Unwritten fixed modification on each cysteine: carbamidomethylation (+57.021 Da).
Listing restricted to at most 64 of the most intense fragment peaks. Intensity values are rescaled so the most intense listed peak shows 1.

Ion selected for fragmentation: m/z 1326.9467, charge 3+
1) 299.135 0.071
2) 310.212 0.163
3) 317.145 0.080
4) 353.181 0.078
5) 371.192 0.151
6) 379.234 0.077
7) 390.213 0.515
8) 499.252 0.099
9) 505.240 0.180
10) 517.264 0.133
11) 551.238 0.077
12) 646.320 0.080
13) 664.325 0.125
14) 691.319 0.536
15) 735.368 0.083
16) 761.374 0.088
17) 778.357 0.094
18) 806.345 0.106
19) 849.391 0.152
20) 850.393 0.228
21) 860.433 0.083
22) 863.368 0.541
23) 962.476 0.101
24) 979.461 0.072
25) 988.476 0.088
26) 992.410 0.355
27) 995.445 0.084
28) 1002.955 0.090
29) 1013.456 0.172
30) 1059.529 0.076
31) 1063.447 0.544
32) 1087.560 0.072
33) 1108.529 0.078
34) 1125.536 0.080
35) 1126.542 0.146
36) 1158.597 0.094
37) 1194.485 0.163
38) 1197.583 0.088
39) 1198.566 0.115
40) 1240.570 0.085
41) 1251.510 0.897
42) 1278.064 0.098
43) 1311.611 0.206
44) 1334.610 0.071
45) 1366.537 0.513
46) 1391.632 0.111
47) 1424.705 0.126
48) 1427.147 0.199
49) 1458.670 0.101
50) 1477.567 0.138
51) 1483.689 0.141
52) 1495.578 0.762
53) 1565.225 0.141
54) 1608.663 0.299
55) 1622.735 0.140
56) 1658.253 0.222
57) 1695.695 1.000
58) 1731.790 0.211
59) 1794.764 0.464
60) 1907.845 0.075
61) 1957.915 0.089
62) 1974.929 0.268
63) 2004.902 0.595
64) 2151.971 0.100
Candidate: LSSTQFADYLANLCDKFPIVSIEDGMAEGDWDGWK
How sure: 0.99
PTMs: only the fixed ones | Chemical formula: C178H260N42O58S2 | Monoisotopic mass: 3977.8128 Da | Error: +1.4 ppm | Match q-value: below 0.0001 | Order taken from the database: L1-Q5, C14-K16, G33-K35
Matched peaks: 390.213 (y3) | 505.240 (y4) | 691.319 (y5) | 806.345 (y6) | 863.368 (y7) | 992.410 (y8) | 1063.447 (y9) | 1194.485 (y10) | 1251.510 (y11) | 1366.537 (y12) | 1495.578 (y13) | 1608.663 (y14) | 1695.695 (y15) | 1794.764 (y16) | 1907.845 (y17) | 2004.902 (y18) | 1002.955 (y18(2+)) | 2151.971 (y19) | 1278.064 (y22(2+)) | 1334.610 (y23(2+)) | 1391.632 (y24(2+)) | 1427.147 (y25(2+)) | 1483.689 (y26(2+)) | 1565.225 (y27(2+)) | 1622.735 (y28(2+)) | 1658.253 (y29(2+)) | 1731.790 (y30(2+)) | 517.264 (b5) | 664.325 (b6) | 735.368 (b7) | 850.393 (b8) | 1013.456 (b9) | 1126.542 (b10) | 1197.583 (b11) | 1311.611 (b12) | 1424.705 (b13) | 1974.929 (b17) | 1477.567 (y13-18) | 371.192 (b4-18) | 499.252 (b5-18) | 646.320 (b6-18) | 995.445 (b9-18) | 1108.529 (b10-18) | 1957.915 (b17-17) | 979.461 (b17-17(2+)) | 299.135 (int STQ-18) | 310.212 (int PIV) | 317.145 (int STQ)

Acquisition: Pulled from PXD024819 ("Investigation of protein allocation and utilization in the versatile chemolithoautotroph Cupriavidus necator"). The sample derives from Cupriavidus necator H16. Recorded for this sample: strain: H16 (DSM 428); genome: GCA_000009285.2; material: whole cells; setting: chemostat steady state; medium: minimal medium, ammonium limitation (fructose carbon source); dilution rate: 0.25 per hour. Protein digestion was performed with trypsin. Note that the data were acquired on Q Exactive HF with HCD fragmentation.